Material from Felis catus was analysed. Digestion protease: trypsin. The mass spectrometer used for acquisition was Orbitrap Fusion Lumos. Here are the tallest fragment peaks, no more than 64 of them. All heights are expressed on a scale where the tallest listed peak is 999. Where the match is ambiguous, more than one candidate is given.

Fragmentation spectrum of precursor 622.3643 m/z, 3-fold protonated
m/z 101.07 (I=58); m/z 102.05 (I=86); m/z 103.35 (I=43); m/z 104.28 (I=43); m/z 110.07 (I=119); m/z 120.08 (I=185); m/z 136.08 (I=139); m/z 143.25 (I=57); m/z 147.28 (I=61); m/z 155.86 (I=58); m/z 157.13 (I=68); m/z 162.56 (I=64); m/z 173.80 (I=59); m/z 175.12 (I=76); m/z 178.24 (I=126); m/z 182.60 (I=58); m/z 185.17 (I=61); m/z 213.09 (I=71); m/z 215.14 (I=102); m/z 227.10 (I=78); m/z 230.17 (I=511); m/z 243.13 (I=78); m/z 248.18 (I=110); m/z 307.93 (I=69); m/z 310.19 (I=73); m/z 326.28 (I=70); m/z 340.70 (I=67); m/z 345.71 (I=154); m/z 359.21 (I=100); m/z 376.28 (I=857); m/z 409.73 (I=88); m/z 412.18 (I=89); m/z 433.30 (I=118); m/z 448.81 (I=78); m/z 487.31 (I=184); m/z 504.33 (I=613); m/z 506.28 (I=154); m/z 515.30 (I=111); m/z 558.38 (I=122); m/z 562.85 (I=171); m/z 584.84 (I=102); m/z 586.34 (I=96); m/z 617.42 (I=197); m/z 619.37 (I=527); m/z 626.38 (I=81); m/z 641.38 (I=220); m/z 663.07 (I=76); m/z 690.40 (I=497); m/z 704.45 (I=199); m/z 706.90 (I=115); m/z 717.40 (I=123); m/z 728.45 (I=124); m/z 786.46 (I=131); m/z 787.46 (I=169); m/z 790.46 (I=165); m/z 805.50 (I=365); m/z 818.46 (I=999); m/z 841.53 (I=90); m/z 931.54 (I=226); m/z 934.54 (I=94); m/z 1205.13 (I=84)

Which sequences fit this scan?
{"[+229.1629]-EFLAQLETSLQK[+229.1629]": "99%"}

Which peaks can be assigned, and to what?
immonium Q = 101.07; immonium E = 102.05; immonium F = 120.08; int(LE-CO) = 215.14; tag ion = 230.17; int(LE) = 243.13; b1 = 359.21; y1 = 376.28; y2-NH3 = 487.31; y2 = 504.33; b2 = 506.28; y3 = 617.42; b3 = 619.37; b4 = 690.40; y4 = 704.45; a5 = 790.46; y5 = 805.50; b5 = 818.46; b6 = 931.54; y6 = 934.54

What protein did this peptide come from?
Spectrin repeat containing nuclear envelope protein 2 (SYNE2, A0ABI7ZTI8), residues 530 to 541.

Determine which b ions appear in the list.
b1, b2, b3, b4, b5 and b6.

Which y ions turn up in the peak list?
y1, y2, y3, y4, y5 and y6.

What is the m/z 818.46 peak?
At m/z 818.46: b5, corresponding to the first 5 residues (EFLAQ), charge 1+.